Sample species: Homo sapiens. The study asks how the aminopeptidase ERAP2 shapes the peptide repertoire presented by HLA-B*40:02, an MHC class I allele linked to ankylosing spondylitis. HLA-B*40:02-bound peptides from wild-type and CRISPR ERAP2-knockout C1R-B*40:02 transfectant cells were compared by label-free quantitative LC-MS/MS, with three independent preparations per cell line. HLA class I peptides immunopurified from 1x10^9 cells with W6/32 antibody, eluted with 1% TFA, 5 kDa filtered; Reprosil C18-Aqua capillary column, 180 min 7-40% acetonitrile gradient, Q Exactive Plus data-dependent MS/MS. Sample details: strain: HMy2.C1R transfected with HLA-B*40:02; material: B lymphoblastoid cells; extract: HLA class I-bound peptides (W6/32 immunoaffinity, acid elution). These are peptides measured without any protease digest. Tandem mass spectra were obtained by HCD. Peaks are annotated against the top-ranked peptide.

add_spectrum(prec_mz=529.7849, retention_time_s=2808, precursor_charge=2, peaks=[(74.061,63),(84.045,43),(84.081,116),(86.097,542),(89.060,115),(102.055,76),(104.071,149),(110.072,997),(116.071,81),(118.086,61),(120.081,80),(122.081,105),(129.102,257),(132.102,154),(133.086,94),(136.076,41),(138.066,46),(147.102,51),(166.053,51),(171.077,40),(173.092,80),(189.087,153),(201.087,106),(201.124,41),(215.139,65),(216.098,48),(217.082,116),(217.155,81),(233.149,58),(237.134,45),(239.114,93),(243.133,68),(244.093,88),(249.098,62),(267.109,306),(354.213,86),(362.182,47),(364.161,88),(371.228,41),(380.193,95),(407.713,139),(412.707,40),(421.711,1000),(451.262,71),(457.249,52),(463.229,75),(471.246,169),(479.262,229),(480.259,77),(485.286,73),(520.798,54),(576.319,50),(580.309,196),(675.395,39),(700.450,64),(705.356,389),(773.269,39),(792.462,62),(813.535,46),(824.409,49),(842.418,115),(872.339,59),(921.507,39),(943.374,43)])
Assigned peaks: 118.086 -> y1; 217.155 -> y2; 354.213 -> y3; 580.309 -> y5; 792.462 -> y7; 921.507 -> y8; 267.109 -> b2; 380.193 -> b3; 479.262 -> b4; 576.319 -> b5; 705.356 -> b6; 842.418 -> b7; 421.711 -> b7(2+); 471.246 -> b8(2+); 249.098 -> b2-H2O; 362.182 -> b3-H2O; 824.409 -> b7-H2O; 412.707 -> b7-H2O(2+); 239.114 -> a2; 215.139 -> internal-EL-CO; 237.134 -> internal-HV; 243.133 -> internal-EL; 364.161 -> internal-PEH; 463.229 -> internal-VPEH; 84.045 -> E-H2O immonium; 86.097 -> L/I immonium; 102.055 -> E immonium; 110.072 -> H immonium
ID: HELVPEHVV
ID confidence: confident
Formula: C48H75N13O14; Calculated monoisotopic mass: 1057.5556 Da; Precursor mass error: -0.4 ppm; Share of listed intensity explained: 64%; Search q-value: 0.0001; Organism: Homo sapiens; Measured neutral mass: 1057.555 Da